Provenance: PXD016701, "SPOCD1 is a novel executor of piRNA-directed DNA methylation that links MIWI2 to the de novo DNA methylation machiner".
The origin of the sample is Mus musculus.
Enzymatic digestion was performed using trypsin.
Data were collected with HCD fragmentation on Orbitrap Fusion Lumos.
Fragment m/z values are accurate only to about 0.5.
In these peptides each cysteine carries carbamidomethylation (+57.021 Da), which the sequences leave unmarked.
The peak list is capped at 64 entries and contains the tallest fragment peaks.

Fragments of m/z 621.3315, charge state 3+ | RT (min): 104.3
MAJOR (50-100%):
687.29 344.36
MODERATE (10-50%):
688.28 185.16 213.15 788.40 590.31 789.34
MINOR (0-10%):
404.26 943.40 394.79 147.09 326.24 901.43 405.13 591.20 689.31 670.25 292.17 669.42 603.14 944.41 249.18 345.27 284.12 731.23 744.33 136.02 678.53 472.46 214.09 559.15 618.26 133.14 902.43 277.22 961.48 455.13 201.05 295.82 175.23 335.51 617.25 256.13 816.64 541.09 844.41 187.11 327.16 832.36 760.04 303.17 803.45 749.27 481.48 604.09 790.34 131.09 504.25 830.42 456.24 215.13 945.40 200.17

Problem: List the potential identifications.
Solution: IVLYQADGTLTPWTQR
Conf.: confident, 99%

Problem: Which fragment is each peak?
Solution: 136.02 (Y immonium), 175.23 (y1), 185.16 (a2), 213.15 (b2), 303.17 (y2), 326.24 (b3), 344.36 (y5++), 394.79 (y6++), 404.26 (y3), 590.31 (y4), 687.29 (y5 or y12++), 788.40 (y6), 789.34 (y6 iso1), 803.45 (b7), 844.41 (b15++), 901.43 (y7), 902.43 (y7 iso1), 943.40 (b9-H2O), 944.41 (b9-H2O iso1), 961.48 (b9)

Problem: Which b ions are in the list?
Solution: b2, b3, b7, b9 and b15.

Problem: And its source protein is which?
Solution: Patatin-like phospholipase domain-containing protein 7 (Pnpla7, A2AJ88), residues 820 to 835.

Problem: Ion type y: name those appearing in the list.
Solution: y1, y2, y3, y4, y5, y6 and y7.